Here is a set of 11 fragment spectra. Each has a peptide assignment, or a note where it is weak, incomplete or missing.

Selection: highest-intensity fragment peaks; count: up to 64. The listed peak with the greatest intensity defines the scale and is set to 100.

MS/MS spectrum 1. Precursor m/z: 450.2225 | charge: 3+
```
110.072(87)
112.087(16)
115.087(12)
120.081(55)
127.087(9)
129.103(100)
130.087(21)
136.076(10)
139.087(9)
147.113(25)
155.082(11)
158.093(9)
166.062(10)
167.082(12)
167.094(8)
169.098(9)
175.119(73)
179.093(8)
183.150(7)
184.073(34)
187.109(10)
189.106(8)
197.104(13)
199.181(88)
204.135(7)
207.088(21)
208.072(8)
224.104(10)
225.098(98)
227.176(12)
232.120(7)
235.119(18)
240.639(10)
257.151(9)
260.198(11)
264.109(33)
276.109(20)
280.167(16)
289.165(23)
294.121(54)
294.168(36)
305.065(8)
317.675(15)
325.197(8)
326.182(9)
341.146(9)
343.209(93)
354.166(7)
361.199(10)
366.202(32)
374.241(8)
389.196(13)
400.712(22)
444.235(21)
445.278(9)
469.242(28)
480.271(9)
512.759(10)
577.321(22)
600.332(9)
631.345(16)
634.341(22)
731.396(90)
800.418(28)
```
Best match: LISHS[Phospho]PGPHPAR
Reliability: very strong
Elemental formula: C56H90N19O18P
Protein: Uncharacterized protein (NCU01487, Q7RXU5)
Protein's organism: Neurospora crassa
Identified fragments: 110.072 -> imm H | 112.087 -> imm R-NH3 | 127.087 -> internal-PG-CO | 155.082 -> internal-PG | 158.093 -> y1-NH3 | 169.098 -> internal-PA | 175.119 -> y1 | 197.104 -> internal-SH-CO | 199.181 -> a2 | 207.088 -> internal-SH-H2O | 225.098 -> internal-SH | 227.176 -> b2 | 235.119 -> internal-PH | 240.639 -> y4 2+ | 289.165 -> y5 2+ | 305.065 -> internal-HS[Phospho] | 317.675 -> y6 2+ | 325.197 -> y3-H2O | 326.182 -> y3-NH3 | 343.209 -> y3 | 366.202 -> y7 2+ | 389.196 -> internal-PGPH | 400.712 -> y8-H3PO4 2+ | 469.242 -> y9-H3PO4 2+ | 480.271 -> y4 | 512.759 -> y10-H3PO4 2+ | 577.321 -> y5 | 634.341 -> y6 | 731.396 -> y7 | 800.418 -> y8-H3PO4

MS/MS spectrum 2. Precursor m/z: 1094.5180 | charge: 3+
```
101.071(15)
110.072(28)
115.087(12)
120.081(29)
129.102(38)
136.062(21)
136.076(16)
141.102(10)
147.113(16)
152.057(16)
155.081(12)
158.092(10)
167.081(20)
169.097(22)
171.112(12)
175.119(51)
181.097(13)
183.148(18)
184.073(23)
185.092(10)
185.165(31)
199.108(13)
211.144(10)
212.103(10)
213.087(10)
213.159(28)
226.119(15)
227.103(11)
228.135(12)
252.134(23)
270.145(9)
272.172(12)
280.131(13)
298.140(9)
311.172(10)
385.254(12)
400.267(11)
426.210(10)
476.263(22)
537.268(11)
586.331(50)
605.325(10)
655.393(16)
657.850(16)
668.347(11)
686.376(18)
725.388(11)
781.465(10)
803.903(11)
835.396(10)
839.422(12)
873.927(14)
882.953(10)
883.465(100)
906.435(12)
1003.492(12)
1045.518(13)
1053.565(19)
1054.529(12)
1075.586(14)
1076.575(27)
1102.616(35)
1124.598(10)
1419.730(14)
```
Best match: VIVANQRPSHPDYEAS[Phospho]PSEAGLPAEPVNTR
Reliability: moderate
Lower-ranked matches: VIVANQRPSHPDYEASPS[Phospho]EAGLPAEPVNTR (very weak)
Positional isomers that this scan does not fully resolve.
Protein: Methylenetetrahydrofolate reductase 2 (NCU09545, Q7S2B6)
Protein's organism: Neurospora crassa
Identified fragments for the first candidate: 101.071 -> imm Q | 110.072 -> imm H | 136.076 -> imm Y | 158.092 -> y1-NH3 | 175.119 -> y1 | 185.165 -> a2 | 213.159 -> b2 | 280.131 -> internal-PAE-H2O | 298.140 -> internal-PAE | 311.172 -> internal-PVN | 586.331 -> y5 | 657.850 -> b12 2+ | 781.465 -> b7 | 803.903 -> b14 2+ | 839.422 -> b15 2+ | 873.927 -> b16-H3PO4 2+ | 883.465 -> y8 | 1053.565 -> y10 | 1102.616 -> b10 | 1124.598 -> y11 | 1419.730 -> y14-H2O

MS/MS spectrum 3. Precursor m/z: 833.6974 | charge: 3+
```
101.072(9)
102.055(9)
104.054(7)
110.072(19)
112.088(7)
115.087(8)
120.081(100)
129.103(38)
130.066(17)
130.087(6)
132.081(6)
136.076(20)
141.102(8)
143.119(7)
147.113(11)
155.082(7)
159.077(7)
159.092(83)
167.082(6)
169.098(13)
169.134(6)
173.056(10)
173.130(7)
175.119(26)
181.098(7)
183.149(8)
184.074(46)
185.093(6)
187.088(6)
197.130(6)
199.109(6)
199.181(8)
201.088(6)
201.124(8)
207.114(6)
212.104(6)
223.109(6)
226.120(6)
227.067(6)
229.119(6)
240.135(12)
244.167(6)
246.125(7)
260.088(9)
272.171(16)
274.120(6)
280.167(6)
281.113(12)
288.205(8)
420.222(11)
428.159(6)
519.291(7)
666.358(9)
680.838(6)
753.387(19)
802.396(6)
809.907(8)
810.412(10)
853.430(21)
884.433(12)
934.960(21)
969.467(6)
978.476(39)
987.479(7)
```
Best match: DGSWSYSGRPGS[Phospho]AGGLMSFVSASR
Reliability: strong
Lower-ranked matches: DGSWSYS[Phospho]GRPGSAGGLMSFVSASR (very weak)
Positional isomers that this scan does not fully resolve.
Elemental formula: C103H156N31O38PS
Protein: Phospholipid-binding protein (NCU02026, Q1K923)
Protein's organism: Neurospora crassa
Identified fragments for the first candidate: 104.054 -> imm M | 112.088 -> imm R-NH3 | 120.081 -> imm F | 136.076 -> imm Y | 155.082 -> internal-PG | 159.077 -> internal-SA | 159.092 -> imm W | 173.056 -> b2 | 175.119 -> y1 | 246.125 -> internal-SW-CO | 260.088 -> b3 | 274.120 -> internal-SW | 420.222 -> y4 | 428.159 -> b4-H2O | 519.291 -> y5 | 666.358 -> y6 | 753.387 -> y7 | 809.907 -> y17-H3PO4 2+ | 810.412 -> y17-H3PO4 2+ isotope | 853.430 -> y18-H3PO4 2+ | 884.433 -> y8 | 934.960 -> y19-H3PO4 2+ | 978.476 -> y20-H3PO4 2+

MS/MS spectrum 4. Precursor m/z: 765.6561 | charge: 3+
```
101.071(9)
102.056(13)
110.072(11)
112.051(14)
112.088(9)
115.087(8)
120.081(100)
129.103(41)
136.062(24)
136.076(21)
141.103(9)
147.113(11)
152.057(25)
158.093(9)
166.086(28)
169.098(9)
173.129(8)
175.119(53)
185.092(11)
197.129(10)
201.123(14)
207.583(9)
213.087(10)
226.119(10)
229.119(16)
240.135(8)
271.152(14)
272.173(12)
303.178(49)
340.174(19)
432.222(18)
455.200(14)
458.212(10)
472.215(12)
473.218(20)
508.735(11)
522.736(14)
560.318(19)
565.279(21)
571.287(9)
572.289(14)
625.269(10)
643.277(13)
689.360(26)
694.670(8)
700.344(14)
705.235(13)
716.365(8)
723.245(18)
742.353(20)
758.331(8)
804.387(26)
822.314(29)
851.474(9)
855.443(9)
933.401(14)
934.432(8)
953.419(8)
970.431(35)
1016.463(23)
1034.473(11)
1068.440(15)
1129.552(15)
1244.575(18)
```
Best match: RNS[Phospho]DTSVLDLT[Phospho]EDEKEQR
Reliability: strong
Lower-ranked matches: RNSDTS[Phospho]VLDLT[Phospho]EDEKEQR (very weak); RNSDT[Phospho]SVLDLT[Phospho]EDEKEQR (very weak)
Positional isomers that this scan does not fully resolve.
Elemental formula: C85H145N27O43P2
Protein: Pal1-domain-containing protein (NCU00687, Q7SHW7)
Protein's organism: Neurospora crassa
Identified fragments for the first candidate: 101.071 -> imm Q | 102.056 -> imm E | 112.088 -> imm R-NH3 | 158.093 -> y1-NH3 | 175.119 -> y1 | 201.123 -> internal-LD-CO | 229.119 -> internal-LD | 271.152 -> b2 | 303.178 -> y2 | 340.174 -> b3-H3PO4 | 432.222 -> y3 | 455.200 -> b4-H3PO4 | 458.212 -> y7-H2O 2+ | 508.735 -> y8-H3PO4 2+ | 560.318 -> y4 | 565.279 -> y9-H3PO4 2+ | 643.277 -> b6-H3PO4 | 689.360 -> y5 | 723.245 -> b6-H2O | 742.353 -> b7-H3PO4 | 804.387 -> y6 | 822.314 -> b7-H2O | 855.443 -> b8-H3PO4 | 953.419 -> b8 | 1016.463 -> y8-H3PO4 | 1068.440 -> b9 | 1129.552 -> y9-H3PO4 | 1244.575 -> y10-H3PO4

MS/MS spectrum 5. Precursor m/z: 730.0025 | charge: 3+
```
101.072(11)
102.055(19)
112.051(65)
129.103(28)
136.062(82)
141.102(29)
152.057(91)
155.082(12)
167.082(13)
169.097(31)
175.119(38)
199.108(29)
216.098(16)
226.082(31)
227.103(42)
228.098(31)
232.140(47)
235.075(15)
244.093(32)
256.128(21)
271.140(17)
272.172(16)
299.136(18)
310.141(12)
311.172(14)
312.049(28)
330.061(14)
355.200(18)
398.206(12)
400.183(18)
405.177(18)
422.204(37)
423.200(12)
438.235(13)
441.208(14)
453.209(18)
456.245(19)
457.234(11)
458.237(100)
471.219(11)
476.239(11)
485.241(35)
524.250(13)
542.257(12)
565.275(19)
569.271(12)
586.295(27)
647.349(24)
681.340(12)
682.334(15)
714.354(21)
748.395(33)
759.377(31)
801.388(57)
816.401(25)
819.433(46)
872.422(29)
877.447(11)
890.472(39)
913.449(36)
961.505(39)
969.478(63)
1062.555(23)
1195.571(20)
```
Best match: ENLT[Phospho]PEKTPEPASQQPEGR
Reliability: strong
Lower-ranked matches: ENLTPEKT[Phospho]PEPASQQPEGR (very weak)
Positional isomers that this scan does not fully resolve.
Elemental formula: C88H143N26O37P
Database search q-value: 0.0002
Protein: Anucleate primary sterigmata protein B (NCU17239, V5IMM0)
Protein's organism: Neurospora crassa
Identified fragments for the first candidate: 101.072 -> imm Q | 102.055 -> a1 | 175.119 -> y1 | 216.098 -> a2 | 226.082 -> b2-H2O | 232.140 -> y2 | 244.093 -> b2 | 256.128 -> internal-PAS | 355.200 -> internal-PEK | 441.208 -> y4-NH3 | 456.245 -> internal-PEKT | 458.237 -> y4 | 476.239 -> y9-H2O 2+ | 485.241 -> y9 2+ | 569.271 -> y5-NH3 | 586.295 -> y5 | 714.354 -> y6 | 801.388 -> y7 | 872.422 -> y8 | 969.478 -> y9 | 1195.571 -> y11

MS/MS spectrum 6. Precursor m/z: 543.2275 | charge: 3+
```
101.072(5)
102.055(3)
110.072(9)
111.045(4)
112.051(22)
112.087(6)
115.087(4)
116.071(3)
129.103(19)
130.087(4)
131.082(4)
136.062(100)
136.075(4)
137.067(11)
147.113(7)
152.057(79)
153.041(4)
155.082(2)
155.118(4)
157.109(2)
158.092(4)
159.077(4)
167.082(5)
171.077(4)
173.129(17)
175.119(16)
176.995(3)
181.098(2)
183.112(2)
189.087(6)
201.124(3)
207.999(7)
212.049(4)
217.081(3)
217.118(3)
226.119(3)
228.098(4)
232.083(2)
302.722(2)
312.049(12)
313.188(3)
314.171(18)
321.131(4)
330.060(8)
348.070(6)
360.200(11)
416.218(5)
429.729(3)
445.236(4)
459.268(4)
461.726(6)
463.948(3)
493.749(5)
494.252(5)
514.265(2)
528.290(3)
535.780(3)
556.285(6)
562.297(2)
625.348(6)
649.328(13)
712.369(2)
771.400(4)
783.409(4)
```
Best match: TVS[Phospho]NHQAS[Phospho]PSVGGAR
Reliability: weak
Lower-ranked matches: TVS[Phospho]NHQASPS[Phospho]VGGAR (very weak); TVSNHQAS[Phospho]PS[Phospho]VGGAR (very weak); T[Phospho]VSNHQAS[Phospho]PSVGGAR (very weak)
Positional isomers that this scan does not fully resolve.
Protein: Oxysterol binding protein 1 (NCU00579, V5IQK7)
Protein's organism: Neurospora crassa
Identified fragments for the first candidate: 101.072 -> imm Q | 110.072 -> imm H | 112.087 -> imm R-NH3 | 157.109 -> y1-H2O | 158.092 -> y1-NH3 | 173.129 -> a2 | 175.119 -> y1 | 183.112 -> b2-H2O | 201.124 -> b2 | 360.200 -> y4 | 459.268 -> y5 | 528.290 -> y6-H2O | 625.348 -> y7-H2O | 712.369 -> y8-H3PO4 | 783.409 -> y9-H3PO4

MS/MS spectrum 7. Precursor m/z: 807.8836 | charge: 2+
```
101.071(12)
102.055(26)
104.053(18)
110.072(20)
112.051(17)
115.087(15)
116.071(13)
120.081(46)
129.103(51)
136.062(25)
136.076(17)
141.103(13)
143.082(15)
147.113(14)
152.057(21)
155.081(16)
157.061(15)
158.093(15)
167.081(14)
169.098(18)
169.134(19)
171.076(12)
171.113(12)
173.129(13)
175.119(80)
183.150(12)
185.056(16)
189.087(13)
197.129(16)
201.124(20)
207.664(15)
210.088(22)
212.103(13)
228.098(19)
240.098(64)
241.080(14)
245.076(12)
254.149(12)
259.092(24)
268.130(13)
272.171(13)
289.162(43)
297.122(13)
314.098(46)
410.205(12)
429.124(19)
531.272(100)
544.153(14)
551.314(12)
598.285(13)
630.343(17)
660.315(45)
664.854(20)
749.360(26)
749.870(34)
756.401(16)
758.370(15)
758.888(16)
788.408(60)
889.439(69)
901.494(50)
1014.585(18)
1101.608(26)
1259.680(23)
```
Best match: STS[Phospho]SASLLKEPAGMR
Reliability: strong
Elemental formula: C63H112N19O26PS
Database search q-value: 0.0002
Protein: Protein phosphatase type 1 complex subunit Hex2/Reg1 (NCU09310, V5IQL7)
Protein's organism: Neurospora crassa
Identified fragments: 102.055 -> imm E | 104.053 -> imm M | 158.093 -> y1-NH3 | 171.076 -> b2-H2O | 175.119 -> y1 | 189.087 -> b2 | 531.272 -> y5 | 551.314 -> y10 2+ | 630.343 -> y12 2+ | 660.315 -> y6 | 664.854 -> y13-H3PO4 2+ | 758.888 -> parent-H3PO4 2+ | 788.408 -> y7 | 901.494 -> y8 | 1014.585 -> y9 | 1101.608 -> y10 | 1259.680 -> y12

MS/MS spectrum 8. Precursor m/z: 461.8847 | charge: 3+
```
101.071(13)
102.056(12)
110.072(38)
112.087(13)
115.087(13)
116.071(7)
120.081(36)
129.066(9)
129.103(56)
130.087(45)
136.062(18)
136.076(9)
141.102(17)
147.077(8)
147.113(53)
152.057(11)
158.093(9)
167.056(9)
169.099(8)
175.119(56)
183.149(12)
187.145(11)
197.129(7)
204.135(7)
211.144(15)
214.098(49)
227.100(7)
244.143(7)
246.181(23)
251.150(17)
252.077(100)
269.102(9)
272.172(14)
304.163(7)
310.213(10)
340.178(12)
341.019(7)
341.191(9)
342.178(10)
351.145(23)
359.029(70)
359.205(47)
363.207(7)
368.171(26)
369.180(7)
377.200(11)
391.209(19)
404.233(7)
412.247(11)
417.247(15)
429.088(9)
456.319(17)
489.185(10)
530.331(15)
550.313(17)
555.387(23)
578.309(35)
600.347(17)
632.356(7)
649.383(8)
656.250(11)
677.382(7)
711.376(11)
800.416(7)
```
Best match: SSSRPPS[Phospho]FVPSR
Reliability: weak
Lower-ranked matches: S[Phospho]SSRPPSFVPSR (very weak); SSS[Phospho]RPPSFVPSR (very weak); SS[Phospho]SRPPSFVPSR (very weak)
Positional isomers that this scan does not fully resolve.
Identified fragments for the first candidate: 112.087 -> imm R-NH3 | 120.081 -> imm F | 147.077 -> a2 | 158.093 -> y1-NH3 | 175.119 -> y1 | 244.143 -> y2-H2O | 341.191 -> y3-H2O | 342.178 -> y3-NH3 | 359.205 -> y3

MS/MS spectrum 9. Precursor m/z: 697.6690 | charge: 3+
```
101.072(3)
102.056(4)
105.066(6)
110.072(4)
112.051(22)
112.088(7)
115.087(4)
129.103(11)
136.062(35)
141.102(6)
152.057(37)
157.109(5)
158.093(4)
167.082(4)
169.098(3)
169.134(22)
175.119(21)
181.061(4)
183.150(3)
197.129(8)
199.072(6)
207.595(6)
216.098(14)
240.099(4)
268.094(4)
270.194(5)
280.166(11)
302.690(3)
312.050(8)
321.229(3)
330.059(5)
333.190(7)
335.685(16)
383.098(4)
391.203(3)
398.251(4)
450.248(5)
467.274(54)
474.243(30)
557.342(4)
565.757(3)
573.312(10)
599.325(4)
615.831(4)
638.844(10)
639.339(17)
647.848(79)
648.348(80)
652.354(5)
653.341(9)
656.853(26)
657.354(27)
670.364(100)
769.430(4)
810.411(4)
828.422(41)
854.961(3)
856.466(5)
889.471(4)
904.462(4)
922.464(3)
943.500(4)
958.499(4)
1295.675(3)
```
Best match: SQS[Phospho]PVRGGPTTSSVPVGAGNR
Reliability: strong
Elemental formula: C82H140N29O33P
Protein: WD repeat protein (NCU09162, U9W2M0)
Protein's organism: Neurospora crassa
Identified fragments: 101.072 -> imm Q | 112.088 -> imm R-NH3 | 157.109 -> y1-H2O | 158.093 -> y1-NH3 | 175.119 -> y1 | 199.072 -> b2-NH3 | 216.098 -> b2 | 335.685 -> y7 2+ | 383.098 -> b3 | 467.274 -> internal-PVRGG | 474.243 -> y5 | 565.757 -> b11-H2O 2+ | 573.312 -> y6 | 653.341 -> y7-NH3 | 670.364 -> y7 | 769.430 -> y8 | 854.961 -> y18 2+ | 856.466 -> y9 | 889.471 -> y19-H3PO4 2+ | 943.500 -> y10

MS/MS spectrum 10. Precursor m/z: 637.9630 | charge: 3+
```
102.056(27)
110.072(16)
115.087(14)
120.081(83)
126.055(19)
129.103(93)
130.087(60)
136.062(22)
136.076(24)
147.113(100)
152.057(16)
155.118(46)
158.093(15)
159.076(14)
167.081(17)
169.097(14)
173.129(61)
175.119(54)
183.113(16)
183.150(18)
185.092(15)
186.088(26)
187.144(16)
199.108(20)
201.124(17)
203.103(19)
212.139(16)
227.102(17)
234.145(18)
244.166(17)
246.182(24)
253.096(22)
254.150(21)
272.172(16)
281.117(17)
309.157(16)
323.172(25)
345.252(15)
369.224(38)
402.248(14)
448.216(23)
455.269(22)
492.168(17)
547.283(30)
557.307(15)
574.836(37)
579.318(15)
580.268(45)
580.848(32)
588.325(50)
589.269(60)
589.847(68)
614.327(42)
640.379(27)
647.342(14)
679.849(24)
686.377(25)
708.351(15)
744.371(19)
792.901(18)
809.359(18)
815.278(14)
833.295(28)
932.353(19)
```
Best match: SLNATTGIGS[Phospho]PNTAVGSER
Reliability: weak
Lower-ranked matches: SLNATTGIGSPNT[Phospho]AVGSER (very weak); SLNAT[Phospho]TGIGSPNTAVGSER (very weak)
Positional isomers that this scan does not fully resolve.
Identified fragments for the first candidate: 102.056 -> imm E | 158.093 -> y1-NH3 | 173.129 -> a2 | 175.119 -> y1 | 183.113 -> b2-H2O | 201.124 -> b2 | 448.216 -> y4 | 547.283 -> y5

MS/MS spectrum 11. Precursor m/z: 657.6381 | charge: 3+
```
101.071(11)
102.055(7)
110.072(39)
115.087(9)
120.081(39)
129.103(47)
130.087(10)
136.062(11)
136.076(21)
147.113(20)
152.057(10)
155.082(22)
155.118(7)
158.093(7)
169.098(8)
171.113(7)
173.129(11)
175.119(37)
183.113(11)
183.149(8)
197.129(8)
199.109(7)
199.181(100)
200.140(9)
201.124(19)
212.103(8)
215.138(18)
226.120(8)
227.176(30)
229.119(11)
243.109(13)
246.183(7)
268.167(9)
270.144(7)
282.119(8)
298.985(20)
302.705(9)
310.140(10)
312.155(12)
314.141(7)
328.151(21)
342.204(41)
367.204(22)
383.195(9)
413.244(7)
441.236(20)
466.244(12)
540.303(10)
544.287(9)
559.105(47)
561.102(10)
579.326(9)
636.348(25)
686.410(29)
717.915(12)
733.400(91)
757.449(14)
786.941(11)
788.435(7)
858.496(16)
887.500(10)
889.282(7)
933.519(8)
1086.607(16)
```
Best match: SGHSS[Phospho]ASGSSLSLPGLSFGR
Reliability: very weak
Lower-ranked matches: SGHS[Phospho]SASGSSLSLPGLSFGR (very weak); SGHSSAS[Phospho]GSSLSLPGLSFGR (very weak); SGHSSASGSS[Phospho]LSLPGLSFGR (very weak)
Positional isomers that this scan does not fully resolve.
Identified fragments for the first candidate: 110.072 -> imm H | 120.081 -> imm F | 158.093 -> y1-NH3 | 175.119 -> y1 | 268.167 -> internal-LPG | 282.119 -> b3 | 367.204 -> y7 2+ | 466.244 -> y4 | 579.326 -> y5 | 636.348 -> y6 | 733.400 -> y7 | 933.519 -> y9

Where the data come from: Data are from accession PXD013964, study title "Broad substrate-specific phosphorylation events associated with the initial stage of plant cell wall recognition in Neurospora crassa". Sample organism: Neurospora crassa. Proteins were digested with trypsin. Run on Q Exactive.